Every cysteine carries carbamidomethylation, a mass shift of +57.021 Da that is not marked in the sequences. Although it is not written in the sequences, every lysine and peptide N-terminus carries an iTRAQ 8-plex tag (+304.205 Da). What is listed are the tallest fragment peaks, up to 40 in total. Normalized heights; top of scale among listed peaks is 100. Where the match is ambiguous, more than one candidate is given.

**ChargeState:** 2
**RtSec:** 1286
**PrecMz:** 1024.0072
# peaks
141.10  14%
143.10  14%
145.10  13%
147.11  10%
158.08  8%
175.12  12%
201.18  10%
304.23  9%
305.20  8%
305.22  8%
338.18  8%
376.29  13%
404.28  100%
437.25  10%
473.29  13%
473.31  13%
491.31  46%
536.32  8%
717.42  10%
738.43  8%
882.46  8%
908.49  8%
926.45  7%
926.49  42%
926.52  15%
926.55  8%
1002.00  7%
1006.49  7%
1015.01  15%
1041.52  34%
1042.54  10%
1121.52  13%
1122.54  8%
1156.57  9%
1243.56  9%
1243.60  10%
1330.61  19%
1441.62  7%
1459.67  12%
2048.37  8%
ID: VSPESSDDTSTTVVYR
Estimated probability: 99%
Mods: only the fixed ones | Chemical formula: C79[13C]7H139N22[15N]O34 | Calculated mass: 2046.0060 Da | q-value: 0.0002 | Source protein: Isoform 2 of Glutaminase kidney isoform, mitochondrial (Gls, D3Z7P3-2) | Taxon: Mus musculus | Order taken from the database: T9-S10
Fragment matches: 175.12 y1, 338.18 y2, 376.29 a1, 404.28 b1, 437.25 y3, 473.31 b2-H2O, 491.31 b2, 536.32 y4, 717.42 b4, 738.43 y6, 908.49 y8-H2O, 926.49 y8, 1006.49 b7, 1015.01 precursor-H2O²⁺, 1041.52 y9, 1121.52 b8, 1156.57 y10, 1243.56 y11, 1330.61 y12, 1441.62 y13-H2O, 1459.67 y13

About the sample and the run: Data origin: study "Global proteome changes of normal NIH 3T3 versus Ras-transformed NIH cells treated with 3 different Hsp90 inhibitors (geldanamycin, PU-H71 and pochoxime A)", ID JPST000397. This sample is of Mus musculus origin. An isogenic pair of normal and Ras-transformed NIH-3T3 mouse fibroblasts was used to test how three chemically different Hsp90 inhibitors (geldanamycin, PU-H71, pochoxime A) change the proteome, and whether transformed cells are more sensitive. Cells were treated at IC25 doses or with DMSO for 24 h, and the eight conditions were multiplexed with iTRAQ 8-plex in three biological experiments, each fractionated before LC-MS/MS. The digestion used trypsin. Instrument: TripleTOF 5600.